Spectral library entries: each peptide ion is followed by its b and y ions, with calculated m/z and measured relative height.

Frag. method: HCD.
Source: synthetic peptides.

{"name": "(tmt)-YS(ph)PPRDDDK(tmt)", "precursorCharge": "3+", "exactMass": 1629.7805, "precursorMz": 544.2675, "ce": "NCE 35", "peaks": {"376.276": [16, "y1"], "393.234": [4, "b1"], "439.232": [2, "y5^2+"], "487.759": [3, "y6^2+"], "491.303": [10, "y2"], "536.285": [100, "y7^2+"], "560.232": [6, "b2"], "606.330": [5, "y3"], "628.263": [2, "b8^2+"], "721.357": [6, "y4"]}}

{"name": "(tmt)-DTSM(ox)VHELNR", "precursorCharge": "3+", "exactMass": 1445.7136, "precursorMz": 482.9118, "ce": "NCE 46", "peaks": {"175.119": [70, "y1"], "289.162": [13, "y2"], "334.677": [24, "y5^2+"], "345.197": [37, "b1"], "402.246": [51, "y3"], "446.245": [47, "b2"], "531.289": [79, "y4"], "533.277": [100, "b3"], "668.347": [33, "y5"], "680.312": [13, "b4"], "767.416": [5, "y6"], "779.381": [6, "b5"]}}

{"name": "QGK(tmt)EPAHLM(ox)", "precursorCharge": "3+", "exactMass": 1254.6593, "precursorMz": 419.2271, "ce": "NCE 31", "peaks": {"166.053": [60, "y1"], "186.087": [5, "b2"], "272.176": [6, "b3^2+"], "279.137": [42, "y2"], "292.647": [45, "y5^2+"], "336.698": [3, "b4^2+"], "416.196": [39, "y3"], "487.233": [19, "y4"], "489.272": [6, "b7^2+"], "535.797": [10, "y7^2+"], "543.345": [6, "b3"], "545.814": [11, "b8^2+"], "564.308": [31, "y8^2+"], "584.286": [100, "y5"], "672.388": [3, "b4"], "713.329": [5, "y6"]}}

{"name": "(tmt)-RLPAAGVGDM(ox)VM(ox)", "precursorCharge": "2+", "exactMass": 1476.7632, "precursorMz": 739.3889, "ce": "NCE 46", "peaks": {"166.053": [36, "y1"], "265.122": [9, "y2"], "386.271": [31, "b1"], "398.256": [22, "b6^2+"], "447.790": [11, "b7^2+"], "476.301": [13, "b8^2+"], "499.355": [6, "b2"], "533.814": [100, "b9^2+"], "596.408": [1, "b3"], "667.445": [4, "b4"], "738.482": [4, "b5"], "795.504": [15, "b6"], "894.572": [2, "b7"], "951.594": [3, "b8"], "1066.621": [25, "b9"]}}

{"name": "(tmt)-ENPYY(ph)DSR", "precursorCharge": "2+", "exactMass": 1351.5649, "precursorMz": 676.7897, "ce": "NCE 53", "peaks": {"175.119": [47, "y1"], "262.151": [100, "y2"], "359.213": [40, "b1"], "377.178": [3, "y3"], "473.256": [55, "b2"], "570.308": [6, "b3"], "620.208": [2, "y4"], "733.372": [2, "b4"], "880.324": [1, "y6"]}}